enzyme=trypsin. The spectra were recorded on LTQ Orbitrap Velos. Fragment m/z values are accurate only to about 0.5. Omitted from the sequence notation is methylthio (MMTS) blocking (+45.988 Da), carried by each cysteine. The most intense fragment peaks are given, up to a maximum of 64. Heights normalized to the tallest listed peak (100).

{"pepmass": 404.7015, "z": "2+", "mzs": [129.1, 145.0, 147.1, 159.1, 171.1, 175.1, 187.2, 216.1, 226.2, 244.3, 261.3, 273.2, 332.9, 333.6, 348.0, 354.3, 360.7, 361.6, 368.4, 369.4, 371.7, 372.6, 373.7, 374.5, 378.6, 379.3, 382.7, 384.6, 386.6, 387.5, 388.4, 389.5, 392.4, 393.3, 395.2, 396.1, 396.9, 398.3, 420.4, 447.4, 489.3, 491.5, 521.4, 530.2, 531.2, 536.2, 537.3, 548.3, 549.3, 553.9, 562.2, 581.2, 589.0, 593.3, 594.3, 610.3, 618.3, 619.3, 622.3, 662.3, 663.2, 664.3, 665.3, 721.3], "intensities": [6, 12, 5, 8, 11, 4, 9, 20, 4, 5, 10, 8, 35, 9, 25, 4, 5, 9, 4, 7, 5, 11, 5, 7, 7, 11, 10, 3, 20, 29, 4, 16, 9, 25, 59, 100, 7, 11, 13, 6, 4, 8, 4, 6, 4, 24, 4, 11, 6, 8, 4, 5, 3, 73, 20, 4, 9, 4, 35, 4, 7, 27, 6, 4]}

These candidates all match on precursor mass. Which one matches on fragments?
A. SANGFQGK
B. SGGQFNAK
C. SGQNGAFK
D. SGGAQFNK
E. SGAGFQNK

Option E. Tally of matched b and y ions: 7 for A, 7 for B, 10 for C, 11 for D and 15 for E.

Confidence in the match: almost certain
Identified fragments:
- 396.1: prec-H2O 2+
- 593.3: y5
- 332.9: y6 2+
- 664.3: y6
- 536.2: y4
- 216.1: b3
- 594.3: y5 isotope
- 145.0: b2
- 548.3: b6
- 273.2: b4
- 665.3: y6 isotope
- 530.2: b6-H2O
- 129.1: y1-H2O
- 147.1: y1
- 721.3: y7
- 662.3: b7
- 537.3: y4 isotope